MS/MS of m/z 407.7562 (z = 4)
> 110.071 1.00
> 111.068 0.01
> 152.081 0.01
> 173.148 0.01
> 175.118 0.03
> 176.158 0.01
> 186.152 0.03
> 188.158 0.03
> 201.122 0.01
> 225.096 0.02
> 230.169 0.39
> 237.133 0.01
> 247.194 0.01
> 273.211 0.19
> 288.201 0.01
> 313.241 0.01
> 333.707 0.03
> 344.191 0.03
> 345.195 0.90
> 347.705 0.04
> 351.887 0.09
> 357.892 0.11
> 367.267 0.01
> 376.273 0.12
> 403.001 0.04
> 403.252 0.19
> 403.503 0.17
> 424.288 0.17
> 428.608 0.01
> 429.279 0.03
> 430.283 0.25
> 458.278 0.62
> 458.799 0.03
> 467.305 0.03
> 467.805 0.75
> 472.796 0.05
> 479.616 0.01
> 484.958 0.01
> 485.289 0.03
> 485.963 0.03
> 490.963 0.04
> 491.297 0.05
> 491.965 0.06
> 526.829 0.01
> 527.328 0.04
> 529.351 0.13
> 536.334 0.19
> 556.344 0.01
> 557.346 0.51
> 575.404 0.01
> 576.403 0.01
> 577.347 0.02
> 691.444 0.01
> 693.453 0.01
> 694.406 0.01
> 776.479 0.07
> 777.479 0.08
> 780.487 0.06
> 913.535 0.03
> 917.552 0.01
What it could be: {"[TMT6plex]-DLVHSNK[TMT6plex]K[TMT6plex]": "99%"}
Modifications: a TMT 6/10/11-plex tag on the N-terminus, a TMT 6/10/11-plex tag on K7 and a TMT 6/10/11-plex tag on K8
Formula: C64[13C]12H129N16[15N]3O19
Error: -4.2 ppm
Observed mass: 1626.996 Da
Order taken from the database: none
Ion assignments:
y1: 376.273
y2^2: 367.267
y3^2: 424.288
y4^2: 467.805
y5^2: 536.334
y5^3: 357.892
y7^3: 428.608
b1: 345.195
b2: 458.278
b3: 557.346
b4: 694.406
b4^2: 347.705
y4-H2O^2: 458.799
y5-H2O^2: 527.328
a2: 430.283
a3: 529.351
parent-H2O^4: 403.252
parent-NH3^4: 403.503
int. HS: 225.096
int. VH: 237.133
Imm-H: 110.071
intact tag: 230.169

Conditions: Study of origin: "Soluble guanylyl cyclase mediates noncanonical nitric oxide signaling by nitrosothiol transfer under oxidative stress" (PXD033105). Species in the dataset: Mus musculus and Rattus norvegicus. Digestion was done with trypsin. Instrument for these spectra: Q Exactive HF.